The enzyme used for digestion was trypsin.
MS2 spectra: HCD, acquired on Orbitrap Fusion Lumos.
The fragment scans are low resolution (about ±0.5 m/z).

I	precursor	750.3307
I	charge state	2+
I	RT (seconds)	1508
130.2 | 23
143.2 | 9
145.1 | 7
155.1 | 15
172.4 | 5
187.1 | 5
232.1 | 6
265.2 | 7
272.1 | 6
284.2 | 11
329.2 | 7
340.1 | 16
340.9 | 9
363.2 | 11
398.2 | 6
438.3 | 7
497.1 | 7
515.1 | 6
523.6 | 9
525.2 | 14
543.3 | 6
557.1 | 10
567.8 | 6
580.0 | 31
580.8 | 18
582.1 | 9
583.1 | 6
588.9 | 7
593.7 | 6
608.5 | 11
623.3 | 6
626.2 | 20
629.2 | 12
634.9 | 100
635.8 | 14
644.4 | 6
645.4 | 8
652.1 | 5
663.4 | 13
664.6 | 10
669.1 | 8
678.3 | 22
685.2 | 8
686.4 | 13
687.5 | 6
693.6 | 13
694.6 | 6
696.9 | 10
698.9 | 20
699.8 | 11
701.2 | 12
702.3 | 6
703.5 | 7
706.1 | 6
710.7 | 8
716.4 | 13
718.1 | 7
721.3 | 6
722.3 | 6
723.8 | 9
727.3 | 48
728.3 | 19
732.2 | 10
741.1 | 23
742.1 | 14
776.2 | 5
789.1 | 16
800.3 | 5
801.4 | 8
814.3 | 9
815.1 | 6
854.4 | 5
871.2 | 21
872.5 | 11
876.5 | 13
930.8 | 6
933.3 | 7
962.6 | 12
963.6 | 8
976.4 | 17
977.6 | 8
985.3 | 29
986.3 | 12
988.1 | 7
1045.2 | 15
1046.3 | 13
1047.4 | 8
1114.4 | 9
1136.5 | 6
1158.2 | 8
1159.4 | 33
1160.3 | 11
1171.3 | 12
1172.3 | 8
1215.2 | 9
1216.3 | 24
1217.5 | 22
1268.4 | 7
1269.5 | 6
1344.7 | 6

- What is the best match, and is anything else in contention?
  SGSPGENGSP(+15.99)GPMGPR
Confidence: strong

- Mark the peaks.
  272.1 -> y2, 557.1 -> y5, 727.3 -> y7, 814.3 -> y8, 871.2 -> y9, 985.3 -> y10, 1114.4 -> y11, 1268.4 -> y13, 634.9 -> y13²⁺, 678.3 -> y14²⁺, 145.1 -> b2, 232.1 -> b3, 515.1 -> b6, 629.2 -> b7, 686.4 -> b8, 854.4 -> y9-NH3, 497.1 -> b6-H2O, 669.1 -> b8-NH3, 1171.3 -> y12 or b13, 741.1 -> parent-H2O²⁺, 687.5 -> b8 M+1, 728.3 -> y7 M+1, 815.1 -> y8 M+1, 986.3 -> y10 M+1, 1269.5 -> y13 M+1

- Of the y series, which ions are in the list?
  y2, y5, y7, y8, y9, y10, y11, y13 and y14.

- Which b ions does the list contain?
  b2, b3, b6, b7 and b8.